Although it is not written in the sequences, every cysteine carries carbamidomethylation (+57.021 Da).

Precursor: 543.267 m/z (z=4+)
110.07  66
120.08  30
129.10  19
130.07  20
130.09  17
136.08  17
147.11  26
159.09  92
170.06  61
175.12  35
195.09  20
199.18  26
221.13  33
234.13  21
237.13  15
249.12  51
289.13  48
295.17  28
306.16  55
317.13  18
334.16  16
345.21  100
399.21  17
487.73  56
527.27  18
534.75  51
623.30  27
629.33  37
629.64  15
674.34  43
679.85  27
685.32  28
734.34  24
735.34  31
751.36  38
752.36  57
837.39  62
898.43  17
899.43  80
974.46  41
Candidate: VQGHDSSTTGLIHYFQSHR, strong
Calculated monoisotopic mass: 2169.0352 Da
Cleavages seen: 8 of 18
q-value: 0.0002
From protein: Glucose-6-phosphate isomerase (A0A0F7SSV6)
Order not shown by the fragments: V1-T8, G10-I12, S17-H18
Marked peaks:
110.07  66 <imm(H)>
120.08  30 <imm(F)>
129.10  19 <n/a>
130.07  20 <n/a>
130.09  17 <n/a>
136.08  17 <imm(Y)>
147.11  26 <n/a>
159.09  92 <n/a>
170.06  61 <n/a>
175.12  35 <y1>
195.09  20 <n/a>
199.18  26 <n/a>
221.13  33 <n/a>
234.13  21 <n/a>
237.13  15 <n/a>
249.12  51 <n/a>
289.13  48 <n/a>
295.17  28 <n/a>
306.16  55 <n/a>
317.13  18 <n/a>
334.16  16 <n/a>
345.21  100 <n/a>
399.21  17 <y3>
487.73  56 <y7^2>
527.27  18 <y4>
534.75  51 <n/a>
623.30  27 <n/a>
629.33  37 <y10^2>
629.64  15 <n/a>
674.34  43 <y5>
679.85  27 <y11^2>
685.32  28 <n/a>
734.34  24 <n/a>
735.34  31 <n/a>
751.36  38 <n/a>
752.36  57 <n/a>
837.39  62 <y6>
898.43  17 <n/a>
899.43  80 <n/a>
974.46  41 <y7>
Further peaks fit a co-eluting peptide: WFQYDPTK (2+, m/z 542.76): y1 147.11, b2 334.16, y3 345.21, y5 623.30, y6 751.36, y7 898.43

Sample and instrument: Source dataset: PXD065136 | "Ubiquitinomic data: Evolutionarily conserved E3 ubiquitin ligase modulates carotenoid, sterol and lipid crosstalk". In terms of species, the sample is from Phaffia rhodozyma. Recorded for this sample: strain: CBS 6938; genotype: wild type; material: cells; time: 12 h culture; extract: K-ε-GG ubiquitin remnant peptide enrichment. Proteins were digested with trypsin. Tandem mass spectra were obtained on Q Exactive HF-X by means of HCD fragmentation.